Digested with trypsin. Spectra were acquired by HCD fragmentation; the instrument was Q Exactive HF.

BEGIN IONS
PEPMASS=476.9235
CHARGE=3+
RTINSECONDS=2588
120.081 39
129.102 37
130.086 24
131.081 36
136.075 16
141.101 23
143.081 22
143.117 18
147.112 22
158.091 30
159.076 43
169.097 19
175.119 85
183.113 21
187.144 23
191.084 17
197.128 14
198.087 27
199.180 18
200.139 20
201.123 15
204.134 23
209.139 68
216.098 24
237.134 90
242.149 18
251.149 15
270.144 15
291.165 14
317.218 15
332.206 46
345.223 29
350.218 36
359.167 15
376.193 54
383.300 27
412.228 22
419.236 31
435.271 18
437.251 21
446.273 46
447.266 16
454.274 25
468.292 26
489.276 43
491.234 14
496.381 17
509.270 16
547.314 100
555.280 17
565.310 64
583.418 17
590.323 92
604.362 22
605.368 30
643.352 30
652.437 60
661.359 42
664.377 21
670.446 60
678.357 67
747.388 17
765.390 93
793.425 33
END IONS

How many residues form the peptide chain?
It has 13 residues.

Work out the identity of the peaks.
y1 +R: 175.12
y3 +GL: 345.22
y4 +T: 446.27
y5 +T: 547.31
y6 +M: 678.36
y7 +S: 765.39
b2 +HV: 237.13
b3 +L: 350.22
b4 +S: 437.25
b5 +Q: 565.31
b6 +V: 664.38
y1-NH3: 158.09
y7-H2O: 747.39
b3-H2O: 332.21
b4-H2O: 419.24
a2: 209.14

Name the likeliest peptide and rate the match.
HVLSQVSMTTGLR
Certainty: 99%
Alternative assignments: none found

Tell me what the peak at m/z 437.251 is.
What appears at m/z 437.251 is b4, namely the first 4 residues (HVLS), charge 1+.

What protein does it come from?
Paraneoplastic antigen-like protein 5 (Pnma5, Q5DTT8), residues 292 to 304.

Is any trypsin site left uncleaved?
No, none.